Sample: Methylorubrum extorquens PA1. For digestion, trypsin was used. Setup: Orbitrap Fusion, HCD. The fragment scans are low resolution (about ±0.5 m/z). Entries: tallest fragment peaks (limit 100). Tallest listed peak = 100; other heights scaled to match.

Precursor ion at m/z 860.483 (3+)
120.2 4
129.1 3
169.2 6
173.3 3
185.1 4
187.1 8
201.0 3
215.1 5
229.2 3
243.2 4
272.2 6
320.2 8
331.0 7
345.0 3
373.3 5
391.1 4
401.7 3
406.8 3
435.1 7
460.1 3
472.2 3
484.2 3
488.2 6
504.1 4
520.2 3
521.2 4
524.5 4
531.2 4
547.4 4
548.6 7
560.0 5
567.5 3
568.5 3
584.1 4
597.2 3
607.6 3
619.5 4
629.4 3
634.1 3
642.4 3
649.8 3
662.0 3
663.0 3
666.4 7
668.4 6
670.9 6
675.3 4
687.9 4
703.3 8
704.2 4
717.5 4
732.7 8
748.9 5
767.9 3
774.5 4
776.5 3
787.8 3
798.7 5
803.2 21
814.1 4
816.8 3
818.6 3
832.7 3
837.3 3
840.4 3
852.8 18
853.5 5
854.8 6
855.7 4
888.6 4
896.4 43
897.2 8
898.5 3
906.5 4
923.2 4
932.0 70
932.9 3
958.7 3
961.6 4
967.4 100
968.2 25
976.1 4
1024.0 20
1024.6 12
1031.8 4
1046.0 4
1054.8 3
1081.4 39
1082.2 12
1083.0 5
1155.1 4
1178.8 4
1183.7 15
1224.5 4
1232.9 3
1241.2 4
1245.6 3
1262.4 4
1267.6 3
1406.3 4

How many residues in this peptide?
It contains 25 residues.

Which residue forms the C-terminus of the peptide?
Arginine (R).

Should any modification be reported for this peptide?
No modification to report.

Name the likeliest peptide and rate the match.
VDGFDLAASVAQARPNLPILIVSGR - very high, 99%

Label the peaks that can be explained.
y5 = 531.2, y11 = 1178.8, y13^2+ = 703.3, y15^2+ = 803.2, y16^2+ = 852.8, y17^2+ = 896.4, y18^2+ = 932.0, y20^2+ = 1024.0, b3 = 272.2, b13 = 1245.6, b20^2+ = 1024.6, a2 = 187.1, y9 or y19^2+ = 967.4

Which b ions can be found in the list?
b3, b13 and b20.

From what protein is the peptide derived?
Response regulator (BK022_14605, A0A1S1P836), residues 73 to 97.